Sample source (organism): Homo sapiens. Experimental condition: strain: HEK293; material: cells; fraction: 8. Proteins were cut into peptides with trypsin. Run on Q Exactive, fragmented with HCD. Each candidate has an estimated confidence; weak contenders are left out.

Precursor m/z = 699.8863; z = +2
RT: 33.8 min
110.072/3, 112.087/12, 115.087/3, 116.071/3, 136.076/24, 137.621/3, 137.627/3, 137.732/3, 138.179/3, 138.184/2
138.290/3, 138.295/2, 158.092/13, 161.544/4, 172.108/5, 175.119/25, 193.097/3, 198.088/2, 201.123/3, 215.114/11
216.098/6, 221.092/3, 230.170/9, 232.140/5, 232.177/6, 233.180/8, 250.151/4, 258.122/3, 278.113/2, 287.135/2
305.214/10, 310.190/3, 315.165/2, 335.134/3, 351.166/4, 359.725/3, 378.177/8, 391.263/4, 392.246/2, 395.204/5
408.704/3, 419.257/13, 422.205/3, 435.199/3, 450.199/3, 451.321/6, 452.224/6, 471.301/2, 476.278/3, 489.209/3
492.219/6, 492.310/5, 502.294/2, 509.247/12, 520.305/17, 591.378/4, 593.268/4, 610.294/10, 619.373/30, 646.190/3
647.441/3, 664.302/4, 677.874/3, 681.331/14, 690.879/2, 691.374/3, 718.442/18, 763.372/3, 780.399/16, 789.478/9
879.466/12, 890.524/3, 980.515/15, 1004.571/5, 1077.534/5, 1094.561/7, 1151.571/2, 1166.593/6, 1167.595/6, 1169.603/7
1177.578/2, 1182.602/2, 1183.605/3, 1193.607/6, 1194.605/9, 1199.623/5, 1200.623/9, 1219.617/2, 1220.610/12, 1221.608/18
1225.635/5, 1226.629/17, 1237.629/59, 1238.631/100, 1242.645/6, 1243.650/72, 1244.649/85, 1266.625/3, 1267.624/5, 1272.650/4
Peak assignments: {"y1 +R": 175.119, "y2 +G": 232.140, "y3 +Y": 395.204, "y4 +G": 452.224, "y5 +G": 509.247, "y6 +T": 610.294, "y7 +A": 681.331, "y8 +V": 780.399, "y9 +V": 879.466, "y10 +T": 980.515, "b1 +(+304.21)-N": 419.257, "b2 +T": 520.305, "b3 +V": 619.373, "b4 +V": 718.442, "b5 +A": 789.478, "b6 +T": 890.524, "b8 +GG": 1004.571, "y1-NH3": 158.092, "y2-NH3": 215.114, "y3-NH3": 378.177, "y4-NH3": 435.199, "y5-NH3": 492.219, "y6-NH3": 593.268, "y7-NH3": 664.302, "y8-NH3": 763.372, "b2-H2O": 502.294, "a1": 391.263, "a2": 492.310, "a3": 591.378, "p-H2O^2": 690.879, "p-NH3^2": 691.374, "int TGG-H2O": 198.088, "int TGG": 216.098, "int GGY": 278.113, "int ATGG": 287.135, "int GGYG": 335.134, "Imm-R-NH3": 112.087, "Imm-Y": 136.076, "whole tag": 305.214}
Assignment: (+304.21)-NTVVATGGYGR
Est. probability: 0.99
Other contenders: nothing close
Formula: C54[13C]7H100N16[15N]2O19
Precursor mass error: -0.5 ppm
Bonds covered: 10 of 10
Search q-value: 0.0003
From protein: Succinate dehydrogenase [ubiquinone] flavoprotein subunit, mitochondrial (SDHA, P31040)
Residues: 251-261
Species: Homo sapiens
Observed mass: 1397.758 Da